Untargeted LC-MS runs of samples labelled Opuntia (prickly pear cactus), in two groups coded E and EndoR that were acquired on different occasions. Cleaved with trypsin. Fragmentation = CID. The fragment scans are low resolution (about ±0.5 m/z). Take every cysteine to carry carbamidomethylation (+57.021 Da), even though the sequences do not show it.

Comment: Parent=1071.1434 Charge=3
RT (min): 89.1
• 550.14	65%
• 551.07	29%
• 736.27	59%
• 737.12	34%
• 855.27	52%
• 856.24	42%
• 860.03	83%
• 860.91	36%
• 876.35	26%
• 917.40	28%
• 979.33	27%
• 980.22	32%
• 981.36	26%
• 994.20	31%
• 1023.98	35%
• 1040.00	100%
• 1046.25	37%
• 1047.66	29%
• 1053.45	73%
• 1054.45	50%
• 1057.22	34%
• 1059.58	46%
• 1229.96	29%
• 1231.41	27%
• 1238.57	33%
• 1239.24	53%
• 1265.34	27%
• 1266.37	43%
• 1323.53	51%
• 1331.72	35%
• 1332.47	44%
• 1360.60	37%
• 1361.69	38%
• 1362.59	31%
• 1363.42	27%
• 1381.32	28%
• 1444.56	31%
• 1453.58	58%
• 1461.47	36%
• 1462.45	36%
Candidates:
1) DPTQQTAIDNFMVQELDGTQNEWGWCK - 0.90
Molecular formula: C138H203N37O48S2
Monoisotopic mass: 3210.4023 Da
Interpreted peaks: y4 (550.14) | y4 13C (551.07) | y5 (736.27) | y5 13C (737.12) | b8 (855.27) | b15(2+) (860.03) | y14(2+) (876.35) | y7 (979.33) | b19(2+) (1053.45) | b22-H2O(2+) or b22-NH3(2+) (1229.96) | b11 (1231.41) | b22(2+) (1238.57) | y10 (1265.34) | b23(2+) (1331.72) | b24(2+) (1360.60) | b25(2+) (1453.58) | b13 (1461.47) | b13 13C (1462.45)